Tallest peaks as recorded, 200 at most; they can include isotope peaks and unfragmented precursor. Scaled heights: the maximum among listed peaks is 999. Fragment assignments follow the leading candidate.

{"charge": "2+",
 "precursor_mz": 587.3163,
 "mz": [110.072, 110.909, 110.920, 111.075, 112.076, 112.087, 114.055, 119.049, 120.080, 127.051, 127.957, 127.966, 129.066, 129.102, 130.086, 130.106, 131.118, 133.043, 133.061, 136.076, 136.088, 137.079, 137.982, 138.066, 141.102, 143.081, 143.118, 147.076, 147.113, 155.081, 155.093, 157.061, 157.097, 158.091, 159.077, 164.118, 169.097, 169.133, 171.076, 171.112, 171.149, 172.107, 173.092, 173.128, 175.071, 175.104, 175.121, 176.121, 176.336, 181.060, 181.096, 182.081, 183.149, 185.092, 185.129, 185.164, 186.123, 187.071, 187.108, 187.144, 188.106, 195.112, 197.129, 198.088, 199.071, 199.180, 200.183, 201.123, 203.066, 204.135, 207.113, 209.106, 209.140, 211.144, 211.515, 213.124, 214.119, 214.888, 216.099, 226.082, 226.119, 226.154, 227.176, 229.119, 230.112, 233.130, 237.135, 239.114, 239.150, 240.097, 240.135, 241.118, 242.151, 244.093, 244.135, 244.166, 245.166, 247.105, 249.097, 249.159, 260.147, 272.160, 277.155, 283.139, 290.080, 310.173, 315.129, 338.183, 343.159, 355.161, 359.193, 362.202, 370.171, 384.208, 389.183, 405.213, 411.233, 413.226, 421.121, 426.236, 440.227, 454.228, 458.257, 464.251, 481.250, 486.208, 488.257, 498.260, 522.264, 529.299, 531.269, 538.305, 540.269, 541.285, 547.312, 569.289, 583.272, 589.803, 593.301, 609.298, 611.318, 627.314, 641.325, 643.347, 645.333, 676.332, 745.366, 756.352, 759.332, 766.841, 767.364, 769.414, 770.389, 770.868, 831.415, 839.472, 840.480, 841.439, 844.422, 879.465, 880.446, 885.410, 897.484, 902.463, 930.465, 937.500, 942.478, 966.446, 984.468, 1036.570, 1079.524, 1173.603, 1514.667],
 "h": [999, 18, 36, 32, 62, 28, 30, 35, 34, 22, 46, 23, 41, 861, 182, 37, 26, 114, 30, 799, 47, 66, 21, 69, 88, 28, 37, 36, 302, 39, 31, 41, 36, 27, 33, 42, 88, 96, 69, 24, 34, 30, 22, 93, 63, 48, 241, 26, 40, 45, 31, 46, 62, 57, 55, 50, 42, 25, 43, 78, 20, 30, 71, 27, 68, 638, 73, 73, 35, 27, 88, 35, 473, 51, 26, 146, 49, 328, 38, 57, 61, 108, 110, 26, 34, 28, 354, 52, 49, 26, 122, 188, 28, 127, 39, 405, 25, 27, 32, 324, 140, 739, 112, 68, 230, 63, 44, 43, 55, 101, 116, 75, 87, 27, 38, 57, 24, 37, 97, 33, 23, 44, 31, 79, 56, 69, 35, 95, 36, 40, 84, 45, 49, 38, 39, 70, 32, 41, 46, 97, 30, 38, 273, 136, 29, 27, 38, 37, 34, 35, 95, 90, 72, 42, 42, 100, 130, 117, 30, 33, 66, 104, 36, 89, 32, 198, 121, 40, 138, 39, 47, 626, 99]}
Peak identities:
ion	m/z
H immonium	110.072
H immonium isotope	111.075
y1-H2O+	129.102
y1-NH3+	130.086
y1-H2O+ isotope	130.106
Y immonium	136.076
Y immonium isotope	137.079
y1+	147.113
a2+	209.140
y2-H2O+	226.154
b2+	237.135
y2+	244.166
y2+ isotope	245.166
b3+	338.183
b8++	384.208
y4+	464.251
b6-H2O+	593.301
b6+	611.318
b9+	930.465
y9+	937.500
y10+	1036.570
Peptide candidates:
  HVTSSVVGYPK, 99%
Mods: none
Calculated mass: 1172.6190 Da
Mass error: -0.8 ppm
Bonds covered: 8 of 10
Neutral mass: 1172.618 Da

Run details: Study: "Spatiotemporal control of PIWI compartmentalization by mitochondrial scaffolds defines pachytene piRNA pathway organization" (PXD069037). Sample organism: Mus musculus. Sample details: material: testis; genotype: wild type; time: adult; extract: immunoprecipitate. Enzyme: trypsin. Instrument: Q Exactive. These are deconvoluted peaks, so an ion of higher charge, the precursor included, can appear at its 1+ m/z.